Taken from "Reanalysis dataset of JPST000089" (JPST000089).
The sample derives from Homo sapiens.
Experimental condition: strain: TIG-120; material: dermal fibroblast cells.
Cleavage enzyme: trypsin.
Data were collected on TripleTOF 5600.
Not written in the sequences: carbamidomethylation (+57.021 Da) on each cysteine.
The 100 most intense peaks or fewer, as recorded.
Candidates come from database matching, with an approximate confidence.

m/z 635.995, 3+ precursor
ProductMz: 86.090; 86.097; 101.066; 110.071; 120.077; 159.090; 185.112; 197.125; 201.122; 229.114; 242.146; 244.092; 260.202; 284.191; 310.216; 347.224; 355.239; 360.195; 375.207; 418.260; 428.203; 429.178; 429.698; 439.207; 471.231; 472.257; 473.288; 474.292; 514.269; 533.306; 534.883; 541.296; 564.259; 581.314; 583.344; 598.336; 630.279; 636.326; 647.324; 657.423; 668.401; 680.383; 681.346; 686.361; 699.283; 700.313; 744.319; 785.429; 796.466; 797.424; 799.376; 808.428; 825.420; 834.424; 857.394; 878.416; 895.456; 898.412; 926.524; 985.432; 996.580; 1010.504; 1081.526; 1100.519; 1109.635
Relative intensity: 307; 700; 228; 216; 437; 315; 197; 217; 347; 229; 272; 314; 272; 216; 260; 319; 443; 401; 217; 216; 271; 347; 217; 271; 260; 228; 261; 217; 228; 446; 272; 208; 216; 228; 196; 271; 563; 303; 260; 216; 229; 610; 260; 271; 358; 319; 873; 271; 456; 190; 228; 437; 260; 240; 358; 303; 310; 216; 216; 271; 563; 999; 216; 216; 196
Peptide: LGLALDQNADSQFWSLK, probability 0.99
Modified residues: none; Elemental formula: C86H132N22O27; Matched intensity: 25%; Bond coverage: 10 of 16; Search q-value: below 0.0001; Protein's organism: Homo sapiens; Order not fixed by the main ion series: L1-L3, L5-D6, Q7-N8, S15-K17
Assigned peaks: 1010.504 [y8], 86.097 [imm L/I], 680.383 [y5], 533.306 [y4], 355.239 [b4], 808.428 [y6], 347.224 [y3], 159.090 [imm W], 895.456 [y7], 284.191 [b3], 1081.526 [y9], 583.344 [b6]